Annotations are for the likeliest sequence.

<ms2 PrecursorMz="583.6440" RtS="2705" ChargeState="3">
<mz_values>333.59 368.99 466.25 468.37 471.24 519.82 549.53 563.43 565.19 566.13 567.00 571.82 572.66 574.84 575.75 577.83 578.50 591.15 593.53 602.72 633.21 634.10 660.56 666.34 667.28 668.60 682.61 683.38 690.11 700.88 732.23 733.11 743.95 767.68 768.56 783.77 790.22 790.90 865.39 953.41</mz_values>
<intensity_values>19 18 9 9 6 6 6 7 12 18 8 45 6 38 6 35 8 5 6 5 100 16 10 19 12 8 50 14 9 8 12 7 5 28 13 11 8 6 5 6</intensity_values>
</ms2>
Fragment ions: 333.59: y6^2 | 468.37: b5-NH3 | 519.82: y9^2 | 577.83: parent-H2O^3 | 633.21: y11^2 | 666.34: y6 | 682.61: y12^2 | 732.23: y13^2 | 767.68: y14^2
Possible peptides:
1. QSAVVPEMLKHEGPAR	90%
Modifications: none | Molecular formula: C75H125N23O23S | Theoretical neutral mass: 1747.9039 Da | Explained intensity: 45% | Backbone bonds with an ion: 6 of 15 | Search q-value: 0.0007 | Taxon: Eubacterium maltosivorans | Precursor neutral mass: 1747.910 Da | Residues whose order the peaks leave open: Q1-S2, P6-E7, M8-K10, H11-R16

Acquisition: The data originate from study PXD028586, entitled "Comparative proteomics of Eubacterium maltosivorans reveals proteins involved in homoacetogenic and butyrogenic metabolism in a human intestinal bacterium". The sample originates from Eubacterium maltosivorans. The proteins were cleaved with trypsin. Acquisition details: instrument LTQ Orbitrap, fragmentation CID. Fragment m/z values are accurate only to about 0.5.